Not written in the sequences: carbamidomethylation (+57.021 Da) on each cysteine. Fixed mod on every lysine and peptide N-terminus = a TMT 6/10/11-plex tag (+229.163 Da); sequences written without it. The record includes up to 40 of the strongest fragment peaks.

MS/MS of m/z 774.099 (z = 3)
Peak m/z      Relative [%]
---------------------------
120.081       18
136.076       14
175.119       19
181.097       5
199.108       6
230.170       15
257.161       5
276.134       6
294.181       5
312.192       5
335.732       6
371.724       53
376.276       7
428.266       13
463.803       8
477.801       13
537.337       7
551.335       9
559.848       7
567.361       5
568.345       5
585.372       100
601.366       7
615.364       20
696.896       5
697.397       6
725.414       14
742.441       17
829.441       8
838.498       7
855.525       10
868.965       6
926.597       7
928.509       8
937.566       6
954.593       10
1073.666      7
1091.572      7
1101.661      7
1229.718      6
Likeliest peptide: IRQDLVFQYVEDPTIVR [high]
Modified residues: only the fixed ones; Calculated monoisotopic mass: 2319.2790 Da; Intensity explained: 90%; Bond coverage: 9 of 16; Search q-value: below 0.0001; Neutral mass: 2319.275 Da
Peak assignments: 120.081 = imm(F); 136.076 = imm(Y); 175.119 = y1; 181.097 = int PT-18; 199.108 = int PT; 230.170 = intact tag; 257.161 = y2-17; 276.134 = int FQ; 294.181 = int PTI-18; 312.192 = int PTI; 371.724 = b4^2+; 428.266 = b5^2+; 477.801 = b6^2+; 551.335 = b7^2+; 567.361 = y5-18; 568.345 = y5-17; 585.372 = y5; 615.364 = b8^2+; 696.896 = b9^2+; 697.397 = b9^2+ M+1; 725.414 = b4-17; 742.441 = b4; 829.441 = y7; 838.498 = b5-17; 855.525 = b5; 926.597 = a6; 928.509 = y8; 937.566 = b6-17; 954.593 = b6; 1073.666 = a7; 1091.572 = y9; 1101.661 = b7; 1229.718 = b8

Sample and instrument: This sample is of Mus musculus origin. Sample conditions: strain: C57BL/6J background; material: hippocampus; time: postnatal day 20; extract: total proteome (phospho-enrichment flow-through), high-pH reversed-phase fraction; tmt mix: 5 control and 5 Ndr1/2 double knockout hippocampi; fraction: high-pH fraction 4. Proteolysis was carried out with trypsin. Acquisition: HCD on Orbitrap Eclipse.